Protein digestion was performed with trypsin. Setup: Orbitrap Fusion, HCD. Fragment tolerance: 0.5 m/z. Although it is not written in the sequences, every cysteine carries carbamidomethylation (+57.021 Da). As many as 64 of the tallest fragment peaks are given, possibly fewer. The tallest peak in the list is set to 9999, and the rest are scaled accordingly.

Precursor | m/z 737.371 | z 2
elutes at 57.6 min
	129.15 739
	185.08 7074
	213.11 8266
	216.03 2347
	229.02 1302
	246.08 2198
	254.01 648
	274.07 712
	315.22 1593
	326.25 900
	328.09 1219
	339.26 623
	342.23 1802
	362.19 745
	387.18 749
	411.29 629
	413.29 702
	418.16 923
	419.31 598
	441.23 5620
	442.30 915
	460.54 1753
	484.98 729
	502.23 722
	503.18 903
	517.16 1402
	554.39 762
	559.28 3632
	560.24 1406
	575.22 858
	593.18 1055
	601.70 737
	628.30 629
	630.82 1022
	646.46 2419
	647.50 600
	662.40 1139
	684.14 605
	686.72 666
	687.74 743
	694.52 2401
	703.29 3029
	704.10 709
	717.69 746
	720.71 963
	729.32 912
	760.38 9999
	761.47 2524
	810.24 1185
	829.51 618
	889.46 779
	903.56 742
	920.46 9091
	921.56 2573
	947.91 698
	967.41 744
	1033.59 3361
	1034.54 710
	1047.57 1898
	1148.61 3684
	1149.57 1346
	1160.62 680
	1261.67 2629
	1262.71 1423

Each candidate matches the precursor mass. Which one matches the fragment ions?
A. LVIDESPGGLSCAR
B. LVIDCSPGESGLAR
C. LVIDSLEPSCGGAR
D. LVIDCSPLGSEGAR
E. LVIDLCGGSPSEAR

The answer is E, LVIDLCGGSPSEAR. How many b and y ions match? 11 for A, 12 for B, 11 for C, 11 for D and 17 for E.

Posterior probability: 99%
Annotated peaks: [(185.08, "a(2)+"), (213.11, "b(2)+"), (229.02, "y(2)-NH3+"), (246.08, "y(2)+"), (326.25, "b(3)+"), (413.29, "a(4)+"), (441.23, "b(4)+"), (442.30, "b(4)+ iso1"), (517.16, "y(10)++"), (554.39, "b(5)+"), (559.28, "y(5)+"), (560.24, "y(5)+ iso1"), (575.22, "y(11)++"), (628.30, "y(6)-H2O+"), (646.46, "y(6)+"), (647.50, "y(6)+ iso1"), (703.29, "y(7)+"), (704.10, "y(7)+ iso1"), (760.38, "y(8)+"), (761.47, "y(8)+ iso1"), (920.46, "y(9)+"), (921.56, "y(9)+ iso1"), (1033.59, "y(10)+"), (1034.54, "y(10)+ iso1"), (1148.61, "y(11)+"), (1149.57, "y(11)+ iso1"), (1261.67, "y(12)+"), (1262.71, "y(12)+ iso1")]